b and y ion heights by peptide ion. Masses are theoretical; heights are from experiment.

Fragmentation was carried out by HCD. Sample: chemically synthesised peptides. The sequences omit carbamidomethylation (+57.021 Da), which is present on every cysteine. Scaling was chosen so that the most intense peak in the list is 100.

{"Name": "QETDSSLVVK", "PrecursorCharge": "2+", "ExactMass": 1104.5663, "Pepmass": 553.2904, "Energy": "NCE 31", "mzs": [147.113, 246.181, 258.108, 345.250, 359.156, 374.216, 424.740, 458.334, 545.366, 632.398, 648.247, 747.425, 761.331, 848.472, 977.515], "intensities": [100, 77, 30, 27, 8, 9, 6, 9, 11, 62, 4, 39, 2, 53, 15], "assignment": ["y1", "y2", "b2", "y3", "b3", "y7^2", "y8^2", "y4", "y5", "y6", "b6", "y7", "b7", "y8", "y9"]}

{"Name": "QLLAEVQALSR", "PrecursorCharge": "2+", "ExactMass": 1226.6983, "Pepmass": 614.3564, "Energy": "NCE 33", "mzs": [175.119, 242.150, 262.151, 337.203, 355.234, 375.235, 426.271, 437.243, 446.272, 555.314, 574.331, 654.382, 673.399, 802.442, 873.479, 986.563, 1099.647], "intensities": [14, 24, 8, 1, 13, 5, 1, 1, 15, 1, 28, 1, 41, 48, 83, 100, 7], "assignment": ["y1", "b2", "y2", "y6^2", "b3", "y3", "b4", "y8^2", "y4", "b5", "y5", "b6", "y6", "y7", "y8", "y9", "y10"]}

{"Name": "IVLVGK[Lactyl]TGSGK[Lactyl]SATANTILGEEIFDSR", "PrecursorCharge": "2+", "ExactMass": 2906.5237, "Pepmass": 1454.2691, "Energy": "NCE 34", "mzs": [175.119, 213.160, 262.151, 326.244, 524.246, 637.330, 766.373, 952.437, 1065.521, 1178.605, 1279.653, 1393.696, 1565.781, 1723.850], "intensities": [13, 74, 100, 33, 11, 23, 25, 50, 43, 13, 13, 27, 29, 20], "assignment": ["y1", "b2", "y2", "b3", "y4", "y5", "y6", "y8", "y9", "y10", "y11", "y12", "y14", "y16"]}

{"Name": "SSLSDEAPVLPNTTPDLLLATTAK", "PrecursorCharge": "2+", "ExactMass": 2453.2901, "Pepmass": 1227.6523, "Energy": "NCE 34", "mzs": [147.113, 218.150, 288.155, 319.198, 375.187, 420.245, 490.214, 491.282, 604.366, 619.257, 690.294, 717.451, 728.406, 787.347, 830.535, 886.415, 1042.614, 1143.662, 1244.710, 1358.753, 1455.805, 1568.889, 1765.011], "intensities": [8, 7, 11, 5, 4, 13, 8, 16, 19, 6, 8, 14, 6, 7, 17, 8, 50, 8, 7, 7, 100, 10, 21], "assignment": ["y1", "y2", "b3", "y3", "b4", "y4", "b5", "y5", "y6", "b6", "b7", "y7", "y14^2", "b8", "y8", "b9", "y10", "y11", "y12", "y13", "y14", "y15", "y17"]}

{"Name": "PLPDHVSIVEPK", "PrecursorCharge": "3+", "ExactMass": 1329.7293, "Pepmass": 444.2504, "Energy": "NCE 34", "mzs": [147.113, 187.108, 211.144, 244.166, 280.645, 330.179, 373.208, 373.695, 423.224, 430.237, 454.764, 472.277, 512.277, 560.283, 560.803, 585.361, 617.346, 659.351, 672.393, 746.383, 771.461, 908.520, 958.536, 1023.547], "intensities": [17, 1, 19, 100, 9, 1, 4, 5, 6, 1, 11, 7, 2, 10, 8, 3, 1, 1, 26, 3, 12, 4, 1, 3], "assignment": ["y1", "y3^2", "b2", "y2", "b5^2", "b6^2", "y3", "b7^2", "b4", "b8^2", "y8^2", "y4", "y9^2", "b5", "y10^2", "y5", "y11^2", "b6", "y6", "b7", "y7", "y8", "b9", "y9"]}

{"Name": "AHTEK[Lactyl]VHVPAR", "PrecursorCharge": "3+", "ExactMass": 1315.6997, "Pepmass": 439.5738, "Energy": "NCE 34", "mzs": [172.108, 175.119, 209.103, 246.156, 290.172, 310.151, 339.706, 343.209, 438.222, 439.194, 439.764, 442.277, 504.285, 554.809, 579.336, 639.310, 678.405, 738.378, 875.437, 878.521, 1007.563], "intensities": [2, 41, 56, 3, 13, 4, 2, 100, 5, 3, 7, 44, 4, 12, 52, 6, 22, 7, 1, 13, 2], "assignment": ["y3^2", "y1", "b2", "y2", "y5^2", "b3", "y6^2", "y3", "b7^2", "b4", "y7^2", "y4", "y8^2", "y9^2", "y5", "b5", "y6", "b6", "b7", "y7", "y8"]}

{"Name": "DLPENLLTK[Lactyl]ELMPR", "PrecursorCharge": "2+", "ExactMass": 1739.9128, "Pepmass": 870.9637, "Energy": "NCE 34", "mzs": [175.119, 229.118, 272.172, 326.171, 403.212, 516.296, 569.257, 645.339, 682.341, 756.908, 845.455, 946.503, 1059.587, 1172.671, 1286.714, 1415.756, 1512.809], "intensities": [51, 12, 54, 6, 33, 20, 7, 23, 9, 9, 33, 100, 98, 37, 44, 19, 22], "assignment": ["y1", "b2", "y2", "b3", "y3", "y4", "b5", "y5", "b6", "y12^2", "y6", "y7", "y8", "y9", "y10", "y11", "y12"]}

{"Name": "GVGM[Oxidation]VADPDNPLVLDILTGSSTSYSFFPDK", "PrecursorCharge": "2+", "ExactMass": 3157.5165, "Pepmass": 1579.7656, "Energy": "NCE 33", "mzs": [147.113, 157.097, 214.119, 262.140, 359.193, 361.154, 506.261, 646.286, 653.329, 740.361, 1178.536], "intensities": [29, 11, 27, 19, 100, 36, 62, 21, 15, 14, 17], "assignment": ["y1", "b2", "b3", "y2", "y3", "b4", "y4", "b7", "y5", "y6", "y10"]}

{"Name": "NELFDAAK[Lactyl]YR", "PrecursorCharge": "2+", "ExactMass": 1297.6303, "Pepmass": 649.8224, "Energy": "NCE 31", "mzs": [175.119, 244.093, 338.182, 357.177, 481.235, 538.298, 562.767, 609.336, 619.272, 680.373, 690.309, 761.346, 795.400, 942.468, 961.463, 1055.552, 1124.526, 1184.595], "intensities": [43, 100, 12, 63, 3, 16, 2, 25, 1, 48, 2, 2, 57, 96, 3, 37, 1, 1], "assignment": ["y1", "b2", "y2", "b3", "b8^2", "y3", "b9^2", "y4", "b5", "y5", "b6", "b7", "y6", "y7", "b8", "y8", "b9", "y9"]}

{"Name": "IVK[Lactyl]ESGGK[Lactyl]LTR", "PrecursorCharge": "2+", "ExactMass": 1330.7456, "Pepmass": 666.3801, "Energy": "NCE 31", "mzs": [175.119, 213.160, 276.167, 352.208, 389.251, 395.725, 413.276, 542.318, 560.304, 589.367, 609.838, 629.350, 646.388, 686.372, 703.410, 743.393, 790.442, 919.484, 943.509, 1056.594, 1119.600, 1218.669], "intensities": [21, 20, 12, 1, 6, 1, 36, 7, 31, 4, 9, 1, 6, 1, 26, 1, 100, 84, 1, 1, 75, 3], "assignment": ["y1", "b2", "y2", "y6^2", "y3", "y7^2", "b3", "b4", "y9^2", "y4", "y10^2", "b5", "y5", "b6", "y6", "b7", "y7", "y8", "b8", "b9", "y9", "y10"]}

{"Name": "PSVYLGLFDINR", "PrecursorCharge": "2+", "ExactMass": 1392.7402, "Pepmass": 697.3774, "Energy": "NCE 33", "mzs": [175.119, 185.092, 284.160, 289.162, 402.246, 447.224, 517.273, 664.341, 777.425, 834.447, 947.531, 1110.594, 1209.663, 1296.695], "intensities": [32, 34, 38, 4, 25, 14, 8, 17, 16, 100, 58, 66, 20, 28], "assignment": ["y1", "b2", "b3", "y2", "y3", "b4", "y4", "y5", "y6", "y7", "y8", "y9", "y10", "y11"]}